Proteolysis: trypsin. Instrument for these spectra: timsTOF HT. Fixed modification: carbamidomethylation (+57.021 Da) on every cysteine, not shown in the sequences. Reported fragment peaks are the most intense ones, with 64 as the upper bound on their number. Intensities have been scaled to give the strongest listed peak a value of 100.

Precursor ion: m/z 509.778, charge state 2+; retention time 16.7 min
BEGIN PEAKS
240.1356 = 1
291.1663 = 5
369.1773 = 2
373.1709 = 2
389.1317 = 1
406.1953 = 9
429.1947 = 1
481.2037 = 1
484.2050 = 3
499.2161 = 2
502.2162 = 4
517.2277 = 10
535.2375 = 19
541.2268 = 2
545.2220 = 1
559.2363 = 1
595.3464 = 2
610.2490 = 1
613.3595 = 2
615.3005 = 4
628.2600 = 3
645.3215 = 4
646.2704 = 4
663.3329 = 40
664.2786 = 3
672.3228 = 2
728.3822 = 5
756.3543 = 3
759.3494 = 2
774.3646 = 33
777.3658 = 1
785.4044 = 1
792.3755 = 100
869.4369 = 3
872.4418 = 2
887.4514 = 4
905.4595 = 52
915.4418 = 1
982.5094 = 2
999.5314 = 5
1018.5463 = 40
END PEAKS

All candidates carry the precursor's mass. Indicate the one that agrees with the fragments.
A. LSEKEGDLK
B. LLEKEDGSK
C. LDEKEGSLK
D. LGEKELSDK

Option B. Matched b and y ions stand at 3 for A, 10 for B, 5 for C and 2 for D.

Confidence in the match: high
Fragment assignments: 291.1663 -> y3, 406.1953 -> y4, 535.2375 -> y5, 663.3329 -> y6, 792.3755 -> y7, 905.4595 -> y8, 613.3595 -> b5, 728.3822 -> b6, 785.4044 -> b7, 872.4418 -> b8, 517.2277 -> y5-H2O, 645.3215 -> y6-H2O, 774.3646 -> y7-H2O, 887.4514 -> y8-H2O, 595.3464 -> b5-H2O, 1018.5463 -> parent, 373.1709 -> int KED, 389.1317 -> int EDGS, 502.2162 -> int EKED